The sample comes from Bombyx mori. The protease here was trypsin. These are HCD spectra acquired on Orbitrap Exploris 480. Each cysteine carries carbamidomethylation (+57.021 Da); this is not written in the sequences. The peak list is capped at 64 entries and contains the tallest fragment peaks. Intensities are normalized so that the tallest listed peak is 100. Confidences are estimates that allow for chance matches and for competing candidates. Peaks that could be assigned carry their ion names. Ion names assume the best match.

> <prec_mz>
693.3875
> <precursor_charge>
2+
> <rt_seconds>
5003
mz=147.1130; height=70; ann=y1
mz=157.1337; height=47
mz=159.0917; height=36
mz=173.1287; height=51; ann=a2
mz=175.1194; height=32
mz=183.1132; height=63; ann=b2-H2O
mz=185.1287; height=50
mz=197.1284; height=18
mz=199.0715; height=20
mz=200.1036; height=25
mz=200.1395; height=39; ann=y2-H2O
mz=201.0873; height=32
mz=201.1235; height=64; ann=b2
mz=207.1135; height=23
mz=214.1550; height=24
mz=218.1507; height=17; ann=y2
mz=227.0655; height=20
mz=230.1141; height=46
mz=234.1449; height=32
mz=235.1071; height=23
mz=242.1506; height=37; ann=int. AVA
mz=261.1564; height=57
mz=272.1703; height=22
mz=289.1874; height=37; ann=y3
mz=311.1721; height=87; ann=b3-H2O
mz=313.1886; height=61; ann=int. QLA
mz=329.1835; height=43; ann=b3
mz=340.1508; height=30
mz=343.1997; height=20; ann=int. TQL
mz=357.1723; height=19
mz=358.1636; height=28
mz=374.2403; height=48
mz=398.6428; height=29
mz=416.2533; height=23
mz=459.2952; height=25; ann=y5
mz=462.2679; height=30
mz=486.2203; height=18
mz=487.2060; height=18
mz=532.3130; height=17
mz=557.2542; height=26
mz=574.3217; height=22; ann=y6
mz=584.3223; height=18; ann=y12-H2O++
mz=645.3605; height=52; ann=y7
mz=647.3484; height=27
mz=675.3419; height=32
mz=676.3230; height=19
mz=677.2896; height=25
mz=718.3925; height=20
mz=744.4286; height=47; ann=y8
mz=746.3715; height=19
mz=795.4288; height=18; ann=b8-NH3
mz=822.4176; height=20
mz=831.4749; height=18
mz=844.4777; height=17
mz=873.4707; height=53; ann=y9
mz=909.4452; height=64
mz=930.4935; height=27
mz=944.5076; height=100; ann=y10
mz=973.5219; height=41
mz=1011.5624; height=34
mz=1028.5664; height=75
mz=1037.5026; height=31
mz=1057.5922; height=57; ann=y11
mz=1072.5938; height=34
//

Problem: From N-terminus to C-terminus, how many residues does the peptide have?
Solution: 14 residues in total.

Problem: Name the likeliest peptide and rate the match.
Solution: VTQLAEVADAVAAK - firm
Probable second peptide in the scan: FSIQSFGTENVR, charge 2, m/z 692.85; its peaks: y1 175.1194, b2 235.1071, y6 675.3419, y7 822.4176, y8 909.4452, y9 1037.5026